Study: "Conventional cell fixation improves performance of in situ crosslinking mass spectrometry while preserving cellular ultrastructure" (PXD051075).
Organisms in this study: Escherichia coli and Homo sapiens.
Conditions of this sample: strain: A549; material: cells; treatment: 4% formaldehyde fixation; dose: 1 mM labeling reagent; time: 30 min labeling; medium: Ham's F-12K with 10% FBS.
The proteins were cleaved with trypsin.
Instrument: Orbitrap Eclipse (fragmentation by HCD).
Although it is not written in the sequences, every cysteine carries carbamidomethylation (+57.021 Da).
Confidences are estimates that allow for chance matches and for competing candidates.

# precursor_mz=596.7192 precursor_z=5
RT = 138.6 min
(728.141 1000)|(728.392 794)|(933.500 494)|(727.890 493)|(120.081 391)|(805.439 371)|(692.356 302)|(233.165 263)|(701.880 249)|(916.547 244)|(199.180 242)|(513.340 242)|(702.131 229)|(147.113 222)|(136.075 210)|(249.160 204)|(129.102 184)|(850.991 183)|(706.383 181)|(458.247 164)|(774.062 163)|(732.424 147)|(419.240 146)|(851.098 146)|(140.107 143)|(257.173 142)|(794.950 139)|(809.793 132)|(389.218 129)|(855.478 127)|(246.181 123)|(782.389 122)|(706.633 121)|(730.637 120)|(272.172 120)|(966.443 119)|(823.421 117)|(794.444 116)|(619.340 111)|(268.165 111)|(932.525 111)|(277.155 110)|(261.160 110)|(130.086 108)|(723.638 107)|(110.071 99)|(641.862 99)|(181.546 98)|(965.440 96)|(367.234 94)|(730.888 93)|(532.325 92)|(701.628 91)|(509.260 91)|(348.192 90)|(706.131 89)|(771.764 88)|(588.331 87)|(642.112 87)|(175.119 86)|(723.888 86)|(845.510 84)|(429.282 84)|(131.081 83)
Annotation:
mz,ion
147.113,y1
246.181,y2
513.340,y5
257.173,y5++
588.331,y10++
794.444,y13++
850.991,y14++
932.525,y15++
771.764,y18+++
774.062,b18+++
129.102,y1-H2O
130.086,y1-NH3
131.081,a2
268.165,int PGL
367.234,int PGLV
110.071,H immonium
120.081,F immonium
136.075,Y immonium
794.950,y13++ isotope
Best hit: ASEEHLK(prop)QHYIDLK(prop)DRPFFPGLVK
Assignment confidence: 35%
Alternative assignments: none in contention